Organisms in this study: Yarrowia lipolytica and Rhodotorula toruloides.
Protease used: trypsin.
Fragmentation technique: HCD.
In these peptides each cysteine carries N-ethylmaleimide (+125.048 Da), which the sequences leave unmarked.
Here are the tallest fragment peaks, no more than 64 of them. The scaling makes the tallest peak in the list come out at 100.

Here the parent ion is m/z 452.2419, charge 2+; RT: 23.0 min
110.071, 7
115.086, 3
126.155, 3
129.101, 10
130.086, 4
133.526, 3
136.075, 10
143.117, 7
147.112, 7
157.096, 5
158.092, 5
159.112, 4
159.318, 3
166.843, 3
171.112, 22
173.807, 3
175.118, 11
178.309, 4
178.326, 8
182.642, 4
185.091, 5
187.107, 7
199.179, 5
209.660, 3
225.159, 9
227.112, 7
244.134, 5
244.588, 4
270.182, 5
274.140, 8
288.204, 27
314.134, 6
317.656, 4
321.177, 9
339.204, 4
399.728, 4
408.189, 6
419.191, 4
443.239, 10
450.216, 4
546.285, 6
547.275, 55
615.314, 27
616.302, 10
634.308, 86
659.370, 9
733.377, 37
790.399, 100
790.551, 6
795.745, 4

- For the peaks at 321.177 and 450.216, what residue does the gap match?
  The gap equals 129.039 and corresponds to glutamate (E), which has a residue mass of 129.043.

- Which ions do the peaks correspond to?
  147.11 = y1+ +K | 321.18 = y3+ +SS | 450.22 = y4+ +E | 547.28 = y5+ +P | 274.14 = y5++ | 634.31 = y6+ +S | 317.66 = y6++ | 733.38 = y7+ +V | 790.40 = y8+ +G | 171.11 = b2+ +LG | 270.18 = b3+ +V | 129.10 = y1-H2O+ | 130.09 = y1-NH3+ | 616.30 = y6-H2O+ | 339.20 = b4-H2O+ | 143.12 = a2+ | 443.24 = precursor-H2O++ | 157.10 = int(GV) | 159.11 = int(VS-CO) | 185.09 = int(SP) | 187.11 = int(VS) | 314.13 = int(SPE)

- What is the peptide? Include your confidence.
  LGVSPESSK, probability 0.99

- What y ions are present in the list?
  y1, y3, y4, y5, y6, y7 and y8.